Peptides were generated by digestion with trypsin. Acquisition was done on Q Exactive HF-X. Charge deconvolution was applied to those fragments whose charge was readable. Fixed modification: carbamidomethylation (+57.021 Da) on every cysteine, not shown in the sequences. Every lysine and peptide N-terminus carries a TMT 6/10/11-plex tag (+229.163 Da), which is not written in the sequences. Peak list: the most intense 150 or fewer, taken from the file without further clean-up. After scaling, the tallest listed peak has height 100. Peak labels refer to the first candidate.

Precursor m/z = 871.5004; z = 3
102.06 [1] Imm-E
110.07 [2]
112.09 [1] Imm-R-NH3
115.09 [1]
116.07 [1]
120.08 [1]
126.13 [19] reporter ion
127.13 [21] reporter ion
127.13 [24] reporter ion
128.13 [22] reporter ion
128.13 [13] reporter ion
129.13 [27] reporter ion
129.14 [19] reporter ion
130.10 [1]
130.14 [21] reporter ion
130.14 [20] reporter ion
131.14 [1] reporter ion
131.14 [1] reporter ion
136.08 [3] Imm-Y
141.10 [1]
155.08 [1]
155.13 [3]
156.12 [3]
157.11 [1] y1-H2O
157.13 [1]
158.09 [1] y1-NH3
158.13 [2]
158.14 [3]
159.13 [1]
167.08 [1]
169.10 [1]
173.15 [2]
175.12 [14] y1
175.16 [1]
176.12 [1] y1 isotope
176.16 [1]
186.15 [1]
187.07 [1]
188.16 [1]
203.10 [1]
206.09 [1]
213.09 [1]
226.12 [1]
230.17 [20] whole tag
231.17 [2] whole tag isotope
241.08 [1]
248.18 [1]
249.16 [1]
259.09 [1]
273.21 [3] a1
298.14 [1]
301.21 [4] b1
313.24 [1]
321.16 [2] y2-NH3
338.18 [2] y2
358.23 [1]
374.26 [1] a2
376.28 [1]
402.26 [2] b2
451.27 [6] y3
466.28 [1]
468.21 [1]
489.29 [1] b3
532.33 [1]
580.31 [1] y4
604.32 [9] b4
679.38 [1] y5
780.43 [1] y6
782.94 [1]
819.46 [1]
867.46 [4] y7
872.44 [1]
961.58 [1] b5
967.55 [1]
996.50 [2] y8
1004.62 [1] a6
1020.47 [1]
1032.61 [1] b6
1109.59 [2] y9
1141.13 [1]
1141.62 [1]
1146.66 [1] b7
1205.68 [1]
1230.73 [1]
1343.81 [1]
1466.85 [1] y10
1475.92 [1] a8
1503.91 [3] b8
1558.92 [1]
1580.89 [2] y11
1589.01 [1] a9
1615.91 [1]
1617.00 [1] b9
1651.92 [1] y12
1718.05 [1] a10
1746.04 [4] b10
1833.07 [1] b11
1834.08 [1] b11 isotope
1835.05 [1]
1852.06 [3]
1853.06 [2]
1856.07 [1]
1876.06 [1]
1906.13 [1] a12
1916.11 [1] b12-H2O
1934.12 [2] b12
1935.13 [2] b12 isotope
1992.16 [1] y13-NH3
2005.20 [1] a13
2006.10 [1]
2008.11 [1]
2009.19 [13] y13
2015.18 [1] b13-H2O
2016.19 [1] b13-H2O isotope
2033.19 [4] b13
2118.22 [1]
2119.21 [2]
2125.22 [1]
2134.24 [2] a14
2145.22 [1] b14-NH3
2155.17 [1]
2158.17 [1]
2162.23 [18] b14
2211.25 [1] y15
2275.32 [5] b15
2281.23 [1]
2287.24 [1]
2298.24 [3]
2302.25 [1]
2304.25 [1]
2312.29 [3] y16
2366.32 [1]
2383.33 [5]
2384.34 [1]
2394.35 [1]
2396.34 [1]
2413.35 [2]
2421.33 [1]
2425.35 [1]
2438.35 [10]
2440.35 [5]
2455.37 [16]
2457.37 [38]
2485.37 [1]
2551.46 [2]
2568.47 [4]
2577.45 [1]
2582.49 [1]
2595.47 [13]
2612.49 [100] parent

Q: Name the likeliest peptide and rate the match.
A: ATSDKANKLESTVEIYR
Estimated confidence: secure, 99%